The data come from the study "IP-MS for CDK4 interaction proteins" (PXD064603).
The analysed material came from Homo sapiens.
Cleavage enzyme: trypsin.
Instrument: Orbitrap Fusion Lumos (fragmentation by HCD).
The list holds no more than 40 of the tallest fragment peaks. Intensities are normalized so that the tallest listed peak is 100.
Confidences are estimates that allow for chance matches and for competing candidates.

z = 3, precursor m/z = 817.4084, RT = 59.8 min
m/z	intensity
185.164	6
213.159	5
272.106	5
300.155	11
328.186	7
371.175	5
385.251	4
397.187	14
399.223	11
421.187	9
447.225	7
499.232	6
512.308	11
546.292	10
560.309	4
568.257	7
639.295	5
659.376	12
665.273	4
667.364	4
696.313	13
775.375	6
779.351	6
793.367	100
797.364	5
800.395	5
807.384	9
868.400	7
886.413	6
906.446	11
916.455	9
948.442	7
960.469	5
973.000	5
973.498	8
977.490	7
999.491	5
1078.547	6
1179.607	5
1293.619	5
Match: VLDALFPC[Propionamide]VQGGTTAIPGAFGC[Carbamidomethyl]GK
Certainty: 0.70
Other contenders: anything else (0.30)
Marked peaks: 421.187: y(4), 568.257: y(5), 639.295: y(6), 696.313: y(7), 793.367: y(8), 397.187: y(8)++, 906.446: y(9), 977.490: y(10), 1078.547: y(11), 1293.619: y(14), 213.159: b(2), 328.186: b(3), 399.223: b(4), 512.308: b(5), 659.376: b(6), 960.469: y(10)-NH3, 185.164: a(2), 272.106: int PC[Propionamide], 300.155: int LDA, 371.175: int PC[Propionamide]V, 447.225: int DALF, 499.232: int PC[Propionamide]VQ